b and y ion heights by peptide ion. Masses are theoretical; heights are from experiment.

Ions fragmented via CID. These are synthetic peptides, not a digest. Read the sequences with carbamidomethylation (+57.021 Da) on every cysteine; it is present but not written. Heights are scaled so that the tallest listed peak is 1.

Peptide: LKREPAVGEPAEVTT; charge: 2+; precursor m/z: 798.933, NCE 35
242.19 (0.005) (b(2))
320.18 (0.003) (y(3))
398.29 (0.051) (b(3))
426.26 (0.007) (b(8)²⁺)
449.22 (0.006) (y(4))
490.78 (0.015) (b(9)²⁺)
520.26 (0.004) (y(5))
527.33 (0.081) (b(4))
539.31 (0.010) (b(10)²⁺)
574.82 (0.054) (b(11)²⁺)
617.31 (0.286) (y(6))
624.38 (0.031) (b(5))
639.35 (0.338) (b(12)²⁺)
678.34 (0.005) (y(13)²⁺)
688.88 (1.000) (b(13)²⁺)
695.42 (0.095) (b(6))
739.40 (0.467) (b(14)²⁺)
742.39 (0.027) (y(14)²⁺)
746.36 (0.025) (y(7))
794.49 (0.021) (b(7))
803.38 (0.001) (y(8))
851.51 (0.060) (b(8))
902.45 (0.029) (y(9))
973.48 (0.004) (y(10))
980.55 (0.756) (b(9))
1070.54 (0.077) (y(11))
1077.61 (0.013) (b(10))
1148.64 (0.063) (b(11))
1199.58 (0.014) (y(12))
1277.68 (0.072) (b(12))
1355.68 (0.041) (y(13))
1376.75 (0.050) (b(13))
1477.80 (0.001) (b(14))
1483.78 (0.001) (y(14))

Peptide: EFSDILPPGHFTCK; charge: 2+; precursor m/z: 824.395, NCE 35
277.12 (0.004) (b(2))
307.14 (0.003) (y(2))
364.15 (0.002) (b(3))
408.19 (0.009) (y(3))
472.23 (0.023) (y(8)²⁺)
479.18 (0.025) (b(4))
547.27 (0.025) (b(10)²⁺)
555.26 (0.017) (y(4))
585.31 (0.002) (y(10)²⁺)
592.26 (0.086) (b(5))
642.82 (0.014) (y(11)²⁺)
671.33 (0.001) (b(12)²⁺)
686.34 (0.023) (y(12)²⁺)
692.32 (0.009) (y(5))
705.35 (0.167) (b(6))
749.34 (0.017) (y(6))
751.34 (0.005) (b(13)²⁺)
759.87 (0.007) (y(13)²⁺)
802.40 (0.032) (b(7))
846.39 (0.052) (y(7))
899.45 (0.002) (b(8))
943.45 (1.000) (y(8))
956.47 (0.004) (b(9))
1056.53 (0.144) (y(9))
1093.53 (0.017) (b(10))
1169.61 (0.022) (y(10))
1240.60 (0.012) (b(11))
1284.64 (0.006) (y(11))
1341.65 (0.007) (b(12))
1371.67 (0.012) (y(12))
1501.68 (0.010) (b(13))
1518.74 (0.001) (y(13))

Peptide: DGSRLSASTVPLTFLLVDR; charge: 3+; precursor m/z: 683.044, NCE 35
195.11 (0.001) (y(3)²⁺)
208.60 (0.001) (b(4)²⁺)
260.09 (0.005) (b(3))
265.14 (0.002) (b(5)²⁺)
290.15 (0.074) (y(2))
308.19 (0.002) (y(5)²⁺)
344.17 (0.008) (b(7)²⁺)
381.73 (0.007) (y(6)²⁺)
387.69 (0.009) (b(8)²⁺)
389.21 (0.224) (y(3))
416.19 (0.009) (b(4))
432.25 (0.009) (y(7)²⁺)
438.21 (0.043) (b(9)²⁺)
487.75 (0.287) (b(10)²⁺)
488.79 (0.013) (y(8)²⁺)
502.30 (0.199) (y(4))
529.27 (0.016) (b(5))
536.28 (0.055) (b(11)²⁺)
537.32 (1.000) (y(9)²⁺)
586.86 (0.055) (y(10)²⁺)
592.82 (0.075) (b(12)²⁺)
615.38 (0.169) (y(5))
616.30 (0.050) (b(6))
637.38 (0.044) (y(11)²⁺)
643.34 (0.132) (b(13)²⁺)
687.34 (0.018) (b(7))
716.88 (0.048) (b(14)²⁺)
759.93 (0.027) (y(14)²⁺)
762.45 (0.174) (y(6))
773.42 (0.219) (b(15)²⁺)
774.37 (0.046) (b(8))
816.47 (0.037) (y(15)²⁺)
829.96 (0.249) (b(16)²⁺)
863.50 (0.087) (y(7))
875.42 (0.114) (b(9))
894.52 (0.012) (y(16)²⁺)
937.01 (0.071) (b(18)²⁺)
966.55 (0.010) (y(18)²⁺)
974.49 (0.521) (b(10))
976.58 (0.031) (y(8))
1073.64 (0.788) (y(9))
1172.70 (0.004) (y(10))
1184.63 (0.009) (b(12))
1273.75 (0.001) (y(11))
1285.67 (0.002) (b(13))